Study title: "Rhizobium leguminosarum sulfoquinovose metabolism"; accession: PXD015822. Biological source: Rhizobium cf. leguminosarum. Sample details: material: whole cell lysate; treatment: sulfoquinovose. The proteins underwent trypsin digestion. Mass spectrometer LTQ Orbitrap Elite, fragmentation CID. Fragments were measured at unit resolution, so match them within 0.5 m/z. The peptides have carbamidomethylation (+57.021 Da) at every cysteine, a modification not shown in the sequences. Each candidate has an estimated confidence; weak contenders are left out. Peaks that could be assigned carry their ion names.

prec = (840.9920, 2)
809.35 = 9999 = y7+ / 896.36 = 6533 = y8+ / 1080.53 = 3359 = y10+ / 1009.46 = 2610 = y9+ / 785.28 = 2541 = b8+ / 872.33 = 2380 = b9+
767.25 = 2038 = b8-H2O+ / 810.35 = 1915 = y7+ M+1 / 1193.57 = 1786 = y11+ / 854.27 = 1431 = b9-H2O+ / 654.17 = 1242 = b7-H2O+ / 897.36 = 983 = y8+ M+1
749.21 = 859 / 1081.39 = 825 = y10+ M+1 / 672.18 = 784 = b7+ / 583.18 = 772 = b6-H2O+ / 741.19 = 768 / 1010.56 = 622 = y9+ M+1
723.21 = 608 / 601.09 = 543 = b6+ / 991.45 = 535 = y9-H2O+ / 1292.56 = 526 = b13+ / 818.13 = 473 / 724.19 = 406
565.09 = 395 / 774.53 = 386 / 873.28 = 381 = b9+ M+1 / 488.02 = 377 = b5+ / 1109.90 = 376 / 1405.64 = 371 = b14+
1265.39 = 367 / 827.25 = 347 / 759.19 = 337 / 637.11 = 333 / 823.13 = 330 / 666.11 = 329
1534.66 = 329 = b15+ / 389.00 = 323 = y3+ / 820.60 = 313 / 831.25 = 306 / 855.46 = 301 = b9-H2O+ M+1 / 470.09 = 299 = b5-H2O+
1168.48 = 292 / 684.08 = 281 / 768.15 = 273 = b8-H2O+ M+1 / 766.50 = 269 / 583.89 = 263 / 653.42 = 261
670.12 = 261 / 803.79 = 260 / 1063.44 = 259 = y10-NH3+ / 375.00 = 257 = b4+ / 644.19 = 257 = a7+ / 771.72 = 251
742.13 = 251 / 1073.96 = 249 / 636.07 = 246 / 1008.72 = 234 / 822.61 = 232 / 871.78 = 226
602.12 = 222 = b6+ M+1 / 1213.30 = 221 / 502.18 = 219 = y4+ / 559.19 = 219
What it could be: {"TTGDIIALSPPLIIEK": "near certain, 99%"}
PTMs: none
Calculated mass: 1679.9709 Da
Error: -0.9 ppm
Intensity explained: 81%
Cleavages seen: 10 of 15
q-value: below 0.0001
Order taken from the database: T1-D4, P10-L12